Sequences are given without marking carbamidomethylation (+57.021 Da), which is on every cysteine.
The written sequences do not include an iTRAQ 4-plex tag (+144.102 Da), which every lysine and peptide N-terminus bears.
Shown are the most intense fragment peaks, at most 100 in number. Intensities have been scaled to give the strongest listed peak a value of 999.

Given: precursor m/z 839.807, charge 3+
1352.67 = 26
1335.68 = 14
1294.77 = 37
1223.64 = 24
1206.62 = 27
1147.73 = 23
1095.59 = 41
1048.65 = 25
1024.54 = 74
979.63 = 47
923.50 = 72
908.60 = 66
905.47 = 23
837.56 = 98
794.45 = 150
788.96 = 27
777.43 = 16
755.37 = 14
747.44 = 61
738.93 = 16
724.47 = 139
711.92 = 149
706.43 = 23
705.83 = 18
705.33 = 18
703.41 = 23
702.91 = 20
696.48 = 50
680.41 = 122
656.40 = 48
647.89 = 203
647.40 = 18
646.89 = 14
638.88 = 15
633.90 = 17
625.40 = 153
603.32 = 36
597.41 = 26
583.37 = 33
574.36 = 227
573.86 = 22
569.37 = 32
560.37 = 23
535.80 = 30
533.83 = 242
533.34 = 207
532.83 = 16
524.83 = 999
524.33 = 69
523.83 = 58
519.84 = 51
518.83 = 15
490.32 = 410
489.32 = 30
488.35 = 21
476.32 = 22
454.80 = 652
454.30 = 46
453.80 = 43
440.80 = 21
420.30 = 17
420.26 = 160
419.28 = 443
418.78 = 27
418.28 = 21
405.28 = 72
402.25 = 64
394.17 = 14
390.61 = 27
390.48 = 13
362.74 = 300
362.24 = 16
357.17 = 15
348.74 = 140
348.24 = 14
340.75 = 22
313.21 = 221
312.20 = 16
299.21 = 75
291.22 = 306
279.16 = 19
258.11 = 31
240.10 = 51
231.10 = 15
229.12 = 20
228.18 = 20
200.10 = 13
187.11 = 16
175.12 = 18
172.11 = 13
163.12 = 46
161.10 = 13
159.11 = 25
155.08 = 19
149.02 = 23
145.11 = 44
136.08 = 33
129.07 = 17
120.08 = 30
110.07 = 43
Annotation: 110.07: immonium H | 120.08: immonium F | 159.11: internal SV-CO | 172.11: internal QA-CO | 187.11: internal SV | 200.10: internal QA | 229.12: internal VE | 231.10: internal TE | 240.10: internal EQ-H2O | 258.11: internal EQ | 291.22: y1 | 313.21: b3 2+ | 362.74: b4 2+ | 402.25: y2-H2O | 419.28: b5 2+ | 420.26: y2 | 454.80: b6 2+ | 488.35: b2 | 490.32: b7 2+ | 524.83: b8-H2O 2+ | 533.34: y3 | 533.83: b8 2+ | 574.36: b9-H2O 2+ | 583.37: b9 2+ | 597.41: a3 | 603.32: y9-H2O 2+ | 625.40: b3 | 638.88: b10-H2O 2+ | 647.89: b10 2+ | 680.41: y4 | 696.48: a4 | 702.91: b11-H2O 2+ | 703.41: b11-H2O 2+ 13C | 711.92: b11 2+ | 724.47: b4 | 747.44: b12 2+ | 777.43: y5-NH3 | 788.96: b13-H2O 2+ | 794.45: y5 | 837.56: b5 | 908.60: b6 | 923.50: y6 | 979.63: b7 | 1024.54: y7 | 1048.65: b8-H2O | 1095.59: y8 | 1147.73: b9-H2O | 1206.62: y9-NH3 | 1223.64: y9 | 1294.77: b10
Likeliest peptide: KAHVLAASVEQATENFLEK (confidence 0.99)
Molecular formula: C104[13C]9H185N28[15N]3O33 | Calculated mass: 2516.3964 Da | Bond coverage: 17 of 18 | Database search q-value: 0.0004 | From protein: Catenin alpha-1 (CTNNA1, P35221) | Residues: 57-75 | Order taken from the database: K1-A2

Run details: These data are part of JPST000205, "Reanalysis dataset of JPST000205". The material is from Homo sapiens. Quantitative proteomics comparing a metastatic clone of the colorectal cancer cell line HCT116 with its non-metastatic parent clone. Samples were iTRAQ 4-plex labelled (metastatic: 116/117. Sample conditions: strain: HCT116; material: cells; health: colorectal cancer; itraq mix: metastatic clone (116, 117) vs non-metastatic parent clone (114, 115). The protease here was trypsin. Instrument used: LTQ Orbitrap Velos.